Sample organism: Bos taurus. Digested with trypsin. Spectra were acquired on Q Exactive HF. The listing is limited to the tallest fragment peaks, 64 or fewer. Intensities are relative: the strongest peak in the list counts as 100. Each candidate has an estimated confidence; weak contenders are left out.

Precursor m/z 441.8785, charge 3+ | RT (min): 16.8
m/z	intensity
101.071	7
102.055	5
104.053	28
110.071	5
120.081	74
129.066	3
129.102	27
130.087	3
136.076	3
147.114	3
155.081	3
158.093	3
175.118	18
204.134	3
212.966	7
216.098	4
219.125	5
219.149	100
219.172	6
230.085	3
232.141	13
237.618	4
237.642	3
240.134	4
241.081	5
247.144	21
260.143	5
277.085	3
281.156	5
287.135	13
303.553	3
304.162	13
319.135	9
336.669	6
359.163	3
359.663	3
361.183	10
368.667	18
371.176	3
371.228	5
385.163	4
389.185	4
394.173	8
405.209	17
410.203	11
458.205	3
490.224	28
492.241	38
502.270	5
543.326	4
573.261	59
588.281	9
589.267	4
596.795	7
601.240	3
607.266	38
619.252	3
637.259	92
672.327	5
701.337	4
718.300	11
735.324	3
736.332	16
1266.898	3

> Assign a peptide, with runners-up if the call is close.
MKELSQDSTER [99%]

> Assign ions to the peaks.
101.071: immonium Q, 102.055: immonium E, 104.053: immonium M, 158.093: y1-NH3, 175.118: y1, 237.618: y4-H2O^2, 260.143: b2, 287.135: y2-NH3, 304.162: y2, 359.163: y6-H2O^2, 371.176: b3-H2O, 371.228: KEL internal, 389.185: b3, 405.209: y3, 492.241: y4, 502.270: b4, 588.281: y10-NH3^2, 596.795: y10^2, 607.266: y5, 718.300: y6-NH3, 735.324: y6
Further peaks fit a co-eluting peptide: FVM[Oxidation]EEGR (2+), giving 232.141: y2, 247.144: b2, 361.183: y3, 490.224: y4, 637.259: y5, 736.332: y6